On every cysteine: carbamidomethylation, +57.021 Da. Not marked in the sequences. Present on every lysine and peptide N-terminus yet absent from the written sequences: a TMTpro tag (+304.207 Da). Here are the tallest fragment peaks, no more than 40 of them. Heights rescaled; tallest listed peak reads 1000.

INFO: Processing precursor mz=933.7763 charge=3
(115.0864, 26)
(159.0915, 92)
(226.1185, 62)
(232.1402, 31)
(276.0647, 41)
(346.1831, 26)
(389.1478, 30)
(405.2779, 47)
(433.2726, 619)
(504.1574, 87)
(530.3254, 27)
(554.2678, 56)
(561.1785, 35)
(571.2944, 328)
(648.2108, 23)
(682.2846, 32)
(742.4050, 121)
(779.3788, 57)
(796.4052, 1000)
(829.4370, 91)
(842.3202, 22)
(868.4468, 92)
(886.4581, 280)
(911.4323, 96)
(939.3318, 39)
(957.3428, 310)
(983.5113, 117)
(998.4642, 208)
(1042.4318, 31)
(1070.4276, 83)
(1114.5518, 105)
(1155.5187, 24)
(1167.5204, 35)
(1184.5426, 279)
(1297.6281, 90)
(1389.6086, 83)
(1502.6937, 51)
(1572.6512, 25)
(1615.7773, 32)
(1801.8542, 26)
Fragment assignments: y(2) 232.1402, y(3) 346.1831, y(5) 571.2944, y(7) 796.4052, y(8) 911.4323, y(9) 998.4642, y(10) 1184.5426, y(11) 1297.6281, b(1) 433.2726, b(2) 530.3254, b(4) 742.4050, b(5) 829.4370, b(6) 886.4581, b(7) 983.5113, b(8) 1114.5518, b(10) 1389.6086, b(11) 1502.6937, b(12) 1615.7773, b(13) 1801.8542, y(5)-NH3 554.2678, y(7)-NH3 779.3788, y(10)-NH3 1167.5204, b(6)-H2O 868.4468, a(1) 405.2779, internal PQ 226.1185, internal CD 276.0647, internal CDL 389.1478, internal PMCD 504.1574, imm(W) 159.0915
Proposed peptides:
  QPPDSGPMCDLLWSDPQPQNGR (0.99)
Modified residues: only the fixed ones; Molecular formula: C113[13C]7H184N32[15N]2O39S2; Calculated mass: 2798.3077 Da; Mass error: -0.2 ppm; Bond coverage: 16 of 21; Observed mass: 2798.307 Da

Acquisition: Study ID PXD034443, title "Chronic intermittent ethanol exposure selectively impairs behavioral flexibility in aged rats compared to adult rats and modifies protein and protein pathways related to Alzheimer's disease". In terms of species, the sample is from Rattus norvegicus. Recorded for this sample: material: hippocampus; time: young adult (8 weeks old at start); tmt mix: ethanol gavage and water gavage rats; fraction: 19. Protein cleavage by trypsin. The peptides were measured on Q Exactive HF.